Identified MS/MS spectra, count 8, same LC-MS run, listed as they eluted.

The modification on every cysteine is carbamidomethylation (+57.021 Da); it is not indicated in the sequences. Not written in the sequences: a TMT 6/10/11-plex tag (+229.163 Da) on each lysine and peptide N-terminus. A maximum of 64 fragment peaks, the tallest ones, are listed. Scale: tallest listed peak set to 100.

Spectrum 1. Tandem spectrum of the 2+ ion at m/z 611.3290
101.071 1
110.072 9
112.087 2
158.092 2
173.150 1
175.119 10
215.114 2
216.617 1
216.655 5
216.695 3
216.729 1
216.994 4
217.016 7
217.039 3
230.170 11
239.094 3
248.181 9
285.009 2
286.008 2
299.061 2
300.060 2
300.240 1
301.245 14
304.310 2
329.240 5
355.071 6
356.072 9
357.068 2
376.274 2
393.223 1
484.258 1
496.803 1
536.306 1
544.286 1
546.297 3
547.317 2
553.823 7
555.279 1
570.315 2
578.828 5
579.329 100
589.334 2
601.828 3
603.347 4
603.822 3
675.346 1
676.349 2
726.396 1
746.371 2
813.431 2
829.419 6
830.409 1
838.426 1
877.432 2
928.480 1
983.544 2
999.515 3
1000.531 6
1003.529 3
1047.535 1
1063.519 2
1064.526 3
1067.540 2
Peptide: VM(ox)AENSIGR (very strong)
Assignments: 579.329 = prec-CH4SO^2 | 301.245 = a1 | 230.170 = whole tag | 175.119 = y1 | 829.419 = y8-CH4SO | 329.240 = b1 | 546.297 = y5 | 158.092 = y1-NH3 | 215.114 = y2-NH3 | 676.349 = b4 | 112.087 = R-NH3 immonium | 877.432 = b6 | 746.371 = y7 | 547.317 = b3 | 813.431 = b6-CH4SO | 726.396 = b5-CH4SO | 1047.535 = b8 | 675.346 = y6

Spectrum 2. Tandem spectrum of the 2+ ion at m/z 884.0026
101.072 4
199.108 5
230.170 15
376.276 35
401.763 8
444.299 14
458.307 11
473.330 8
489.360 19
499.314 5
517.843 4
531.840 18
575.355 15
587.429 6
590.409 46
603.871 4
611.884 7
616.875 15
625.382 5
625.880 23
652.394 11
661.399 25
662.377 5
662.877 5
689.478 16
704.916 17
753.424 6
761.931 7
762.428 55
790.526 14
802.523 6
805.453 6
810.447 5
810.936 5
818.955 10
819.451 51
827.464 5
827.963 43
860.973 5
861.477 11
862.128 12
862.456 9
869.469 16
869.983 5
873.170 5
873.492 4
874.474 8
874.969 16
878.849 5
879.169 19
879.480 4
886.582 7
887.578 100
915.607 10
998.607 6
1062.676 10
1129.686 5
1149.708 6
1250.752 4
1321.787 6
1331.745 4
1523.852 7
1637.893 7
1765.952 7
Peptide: YQINNISTMPK (strong)
Assignments: 376.276 = y1 | 230.170 = whole tag | 862.456 = b5 | 473.330 = y2 | 101.072 = Q immonium
Probably co-isolated: KSQIFSTASDNQPTVTIK/3 at m/z 884.85, with 489.360 = y2 | 590.409 = y3 | 689.478 = y4 | 790.526 = y5 | 802.523 = b3 | 887.578 = y6 | 915.607 = b4 | 1062.676 = b5 | 1149.708 = b6 | 1250.752 = b7 | 1321.787 = b8 | 1331.745 = y10 | 1523.852 = b10 | 1637.893 = b11 | 1765.952 = b12

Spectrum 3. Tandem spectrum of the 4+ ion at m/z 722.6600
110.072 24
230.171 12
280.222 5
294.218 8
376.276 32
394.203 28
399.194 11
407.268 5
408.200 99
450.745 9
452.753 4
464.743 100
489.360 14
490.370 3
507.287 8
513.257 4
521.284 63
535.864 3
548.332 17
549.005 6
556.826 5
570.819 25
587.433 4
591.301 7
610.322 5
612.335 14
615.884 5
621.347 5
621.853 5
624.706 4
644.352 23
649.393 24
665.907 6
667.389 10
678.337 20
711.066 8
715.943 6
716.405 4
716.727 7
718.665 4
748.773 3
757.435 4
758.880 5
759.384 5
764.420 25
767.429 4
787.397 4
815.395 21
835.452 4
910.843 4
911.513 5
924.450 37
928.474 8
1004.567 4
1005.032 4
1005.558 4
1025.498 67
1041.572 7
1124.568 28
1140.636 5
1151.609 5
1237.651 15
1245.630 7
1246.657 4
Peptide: KPEYPKPDTQQMIPFQPR (strong)
Assignments: 644.352 = y5 | 548.332 = b8^3 | 230.171 = whole tag | 667.389 = b11^3 | 711.066 = b12^3 | 294.218 = b1^2 | 1245.630 = y10 | 715.943 = b6^2 | 407.268 = b3^2 | 757.435 = y6 | 624.706 = b10^3 | 587.433 = b1 | 748.773 = b13^3
Probably co-isolated: MTESHLLVTCDCLK/3 at m/z 722.38, with 376.276 = y1 | 489.360 = y2 | 591.301 = b3 | 649.393 = y3 | 678.337 = b4 | 764.420 = y4 | 815.395 = b5 | 924.450 = y5 | 928.474 = b6 | 1025.498 = y6 | 1124.568 = y7 | 1140.636 = b8 | 1237.651 = y8

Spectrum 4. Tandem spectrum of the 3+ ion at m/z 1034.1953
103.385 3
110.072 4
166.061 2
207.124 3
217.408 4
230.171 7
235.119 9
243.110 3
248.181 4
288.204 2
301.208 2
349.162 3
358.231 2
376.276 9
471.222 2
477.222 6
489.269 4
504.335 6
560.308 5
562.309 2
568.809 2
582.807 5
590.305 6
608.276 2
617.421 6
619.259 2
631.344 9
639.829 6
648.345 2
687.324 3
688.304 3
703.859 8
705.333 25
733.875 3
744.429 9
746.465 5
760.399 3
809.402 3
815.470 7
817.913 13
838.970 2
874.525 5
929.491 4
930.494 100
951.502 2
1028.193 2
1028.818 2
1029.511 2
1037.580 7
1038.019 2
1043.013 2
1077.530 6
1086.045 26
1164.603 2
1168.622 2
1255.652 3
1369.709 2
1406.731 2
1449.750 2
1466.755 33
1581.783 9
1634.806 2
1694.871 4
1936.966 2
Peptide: AGMAAIADPHNQLDPNSMYQELQK (very strong)
Assignments: 930.494 = b8 | 1466.755 = y10 | 1086.045 = y16^2 | 705.333 = internal-PHNQLD | 817.913 = b14^2 | 631.344 = b5 | 376.276 = y1 | 1581.783 = y11 | 235.119 = internal-PH | 744.429 = b6 | 703.859 = b12^2 | 1037.580 = y6 | 230.171 = whole tag | 815.470 = b7 | 477.222 = internal-PHNQ | 590.305 = internal-PHNQL | 1077.530 = y16-NH3^2 | 617.421 = y3 | 639.829 = b11^2 | 504.335 = y2 | 560.308 = b4 | 582.807 = b10^2 | 746.465 = y4 | 874.525 = y5 | 110.072 = H immonium | 1694.871 = y12 | 489.269 = b3 | 1255.652 = y8 | 349.162 = internal-PHN | 733.875 = y10^2 | 243.110 = internal-NQ | 809.402 = b14-NH3^2 | 760.399 = b13^2 | 207.124 = internal-PH-CO | 301.208 = b1 | 1168.622 = y7 | 1449.750 = y10-NH3 | 1028.193 = prec-H2O^3 | 1164.603 = b10 | 1634.806 = b14 | 1936.966 = y14 | 1369.709 = y9 | 471.222 = internal-NQLD | 358.231 = b2

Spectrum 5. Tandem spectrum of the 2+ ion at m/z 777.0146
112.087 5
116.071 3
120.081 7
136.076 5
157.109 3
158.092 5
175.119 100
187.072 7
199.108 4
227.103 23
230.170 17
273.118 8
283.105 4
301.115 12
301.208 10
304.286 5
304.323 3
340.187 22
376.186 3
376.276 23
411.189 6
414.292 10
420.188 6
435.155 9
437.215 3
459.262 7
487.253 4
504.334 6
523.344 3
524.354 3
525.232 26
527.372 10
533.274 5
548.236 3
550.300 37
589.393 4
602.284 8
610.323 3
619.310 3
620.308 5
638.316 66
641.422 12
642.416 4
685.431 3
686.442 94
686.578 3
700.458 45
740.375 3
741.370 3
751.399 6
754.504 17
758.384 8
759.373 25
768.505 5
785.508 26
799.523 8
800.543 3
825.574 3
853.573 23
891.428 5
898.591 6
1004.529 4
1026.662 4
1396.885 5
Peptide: ALLNLVPVQK (very strong)
Assignments: 700.458 = y4 | 853.573 = b6 | 376.276 = y1 | 754.504 = b5 | 230.170 = whole tag | 641.422 = b4 | 301.208 = b1 | 414.292 = b2 | 527.372 = b3 | 799.523 = y5 | 504.334 = y2 | 768.505 = prec-NH3^2 | 1026.662 = y7 | 825.574 = a6

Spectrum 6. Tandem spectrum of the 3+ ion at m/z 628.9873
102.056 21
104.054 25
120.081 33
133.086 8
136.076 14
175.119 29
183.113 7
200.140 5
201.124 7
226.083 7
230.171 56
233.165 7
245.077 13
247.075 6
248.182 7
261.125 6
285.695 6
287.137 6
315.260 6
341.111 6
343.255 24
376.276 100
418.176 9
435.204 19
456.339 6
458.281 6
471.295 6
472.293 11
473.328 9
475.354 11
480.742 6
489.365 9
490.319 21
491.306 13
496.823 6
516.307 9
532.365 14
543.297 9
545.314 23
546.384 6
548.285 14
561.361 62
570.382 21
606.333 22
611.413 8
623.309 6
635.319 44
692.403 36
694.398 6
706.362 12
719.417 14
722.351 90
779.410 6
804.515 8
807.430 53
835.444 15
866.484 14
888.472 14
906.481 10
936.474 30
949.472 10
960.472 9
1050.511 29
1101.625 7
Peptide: IFAMDENLSSIMER (very strong)
Assignments: 722.351 = y6 | 561.361 = b3 | 230.171 = whole tag | 807.430 = b5 | 635.319 = y5 | 692.403 = b4 | 120.081 = F immonium | 936.474 = b6 | 1050.511 = b7 | 175.119 = y1 | 104.054 = M immonium | 343.255 = b1 | 490.319 = b2 | 102.056 = E immonium | 435.204 = y3 | 835.444 = y7 | 548.285 = y4 | 245.077 = internal-DE | 949.472 = y8 | 418.176 = y3-NH3 | 201.124 = internal-LS | 183.113 = internal-LS-H2O | 247.075 = internal-MD | 287.137 = y2-NH3 | 315.260 = a1 | 623.309 = prec-NH3^3

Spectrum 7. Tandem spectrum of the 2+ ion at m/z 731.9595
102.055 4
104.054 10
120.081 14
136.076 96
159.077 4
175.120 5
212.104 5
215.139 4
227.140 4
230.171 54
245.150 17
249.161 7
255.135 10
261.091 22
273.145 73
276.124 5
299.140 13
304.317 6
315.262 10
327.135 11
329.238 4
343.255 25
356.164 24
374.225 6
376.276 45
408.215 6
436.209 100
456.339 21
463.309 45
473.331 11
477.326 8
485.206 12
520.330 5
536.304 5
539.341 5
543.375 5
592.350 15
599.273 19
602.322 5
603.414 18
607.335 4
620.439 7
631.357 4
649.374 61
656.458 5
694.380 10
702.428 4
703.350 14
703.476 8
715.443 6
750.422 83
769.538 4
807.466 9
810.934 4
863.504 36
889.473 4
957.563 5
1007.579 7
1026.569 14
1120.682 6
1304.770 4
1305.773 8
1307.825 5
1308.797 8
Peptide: LLSLLSACK (strong)
Assignments: 230.171 = whole tag | 376.276 = y1 | 343.255 = b1 | 456.339 = b2 | 694.380 = y4 | 315.262 = a1 | 807.466 = y5 | 1007.579 = y7 | 1120.682 = y8 | 543.375 = b3 | 536.304 = y2 | 656.458 = b4 | 769.538 = b5 | 607.335 = y3

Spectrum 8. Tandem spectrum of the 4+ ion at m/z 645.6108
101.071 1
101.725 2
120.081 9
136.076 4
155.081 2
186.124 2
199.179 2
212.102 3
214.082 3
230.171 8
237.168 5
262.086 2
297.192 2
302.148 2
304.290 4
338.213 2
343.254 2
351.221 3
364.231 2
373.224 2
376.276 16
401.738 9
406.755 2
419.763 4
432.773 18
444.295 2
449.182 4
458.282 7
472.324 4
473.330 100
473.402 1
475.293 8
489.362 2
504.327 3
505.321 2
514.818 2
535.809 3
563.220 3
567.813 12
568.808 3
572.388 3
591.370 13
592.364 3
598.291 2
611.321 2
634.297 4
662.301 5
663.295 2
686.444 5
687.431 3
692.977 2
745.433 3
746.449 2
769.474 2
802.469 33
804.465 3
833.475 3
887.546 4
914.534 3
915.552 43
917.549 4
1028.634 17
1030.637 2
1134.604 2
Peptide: LTFPGGLLIGCSPGFM(ox)NVPK (very strong)
Assignments: 473.330 = y2 | 915.552 = b7 | 802.469 = b6 | 1028.634 = b8 | 376.276 = y1 | 591.370 = b3 | 567.813 = y8^2 | 120.081 = F immonium | 230.171 = whole tag | 686.444 = y4 | 237.168 = y2^2 | 662.301 = internal-PGFM(ox)NV | 449.182 = internal-PGFM(ox) | 833.475 = y5 | 535.809 = y8-CH4SO^2 | 212.102 = internal-PGG | 155.081 = internal-PG | 1134.604 = y8 | 262.086 = internal-M(ox)N | 611.321 = y9^2 | 343.254 = b1 | 769.474 = y5-CH4SO | 302.148 = internal-FPG

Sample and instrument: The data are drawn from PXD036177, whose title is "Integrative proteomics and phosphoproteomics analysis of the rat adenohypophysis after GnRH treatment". Sample: Rattus norvegicus. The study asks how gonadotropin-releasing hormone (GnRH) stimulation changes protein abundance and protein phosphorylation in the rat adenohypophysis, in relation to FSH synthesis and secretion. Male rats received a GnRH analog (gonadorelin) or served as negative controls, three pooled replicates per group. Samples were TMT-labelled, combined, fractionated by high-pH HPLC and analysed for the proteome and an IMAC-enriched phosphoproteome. The sample: material: adenohypophysis; multiplexed conditions: negative control and GnRH (gonadorelin) treated. Digestion enzyme: trypsin. Fragmentation by HCD; spectra measured on Q Exactive HF.